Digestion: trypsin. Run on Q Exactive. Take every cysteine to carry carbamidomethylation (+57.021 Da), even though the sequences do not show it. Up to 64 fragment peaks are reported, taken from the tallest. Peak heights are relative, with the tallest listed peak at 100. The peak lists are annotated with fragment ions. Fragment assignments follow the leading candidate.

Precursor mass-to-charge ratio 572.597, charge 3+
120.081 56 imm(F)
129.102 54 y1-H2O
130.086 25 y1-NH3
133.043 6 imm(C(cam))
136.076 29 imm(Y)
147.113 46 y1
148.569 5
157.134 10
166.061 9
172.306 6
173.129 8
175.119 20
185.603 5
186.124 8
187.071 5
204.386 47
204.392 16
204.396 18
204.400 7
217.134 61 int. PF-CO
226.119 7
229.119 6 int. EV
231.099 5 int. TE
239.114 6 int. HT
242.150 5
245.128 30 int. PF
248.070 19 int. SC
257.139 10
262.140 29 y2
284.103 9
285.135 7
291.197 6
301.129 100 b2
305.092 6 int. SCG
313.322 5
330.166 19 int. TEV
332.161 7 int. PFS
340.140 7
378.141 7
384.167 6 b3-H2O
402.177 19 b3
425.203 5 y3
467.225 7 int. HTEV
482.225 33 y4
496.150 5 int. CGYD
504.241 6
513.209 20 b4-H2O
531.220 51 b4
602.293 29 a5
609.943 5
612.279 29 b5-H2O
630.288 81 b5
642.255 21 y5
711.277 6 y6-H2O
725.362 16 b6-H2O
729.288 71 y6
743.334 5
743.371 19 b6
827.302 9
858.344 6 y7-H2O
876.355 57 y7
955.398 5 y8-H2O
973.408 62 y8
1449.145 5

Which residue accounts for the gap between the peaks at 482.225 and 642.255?
The two peaks differ by 160.030; this matches cysteine (C) with carbamidomethylation, residue mass 160.031.

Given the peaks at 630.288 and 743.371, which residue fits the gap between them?
That is a gap of 113.083, so it matches leucine or isoleucine (L/I) (residue mass 113.084).

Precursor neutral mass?
In daltons, 1714.769, from (m/z − 1.00728) × 3.

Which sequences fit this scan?
YHTEVIPFSCGYDK (confidence 0.99)

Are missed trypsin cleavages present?
Count: 0.

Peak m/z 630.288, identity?
m/z 630.288 represents b5, namely the first 5 residues (YHTEV), charge 1+.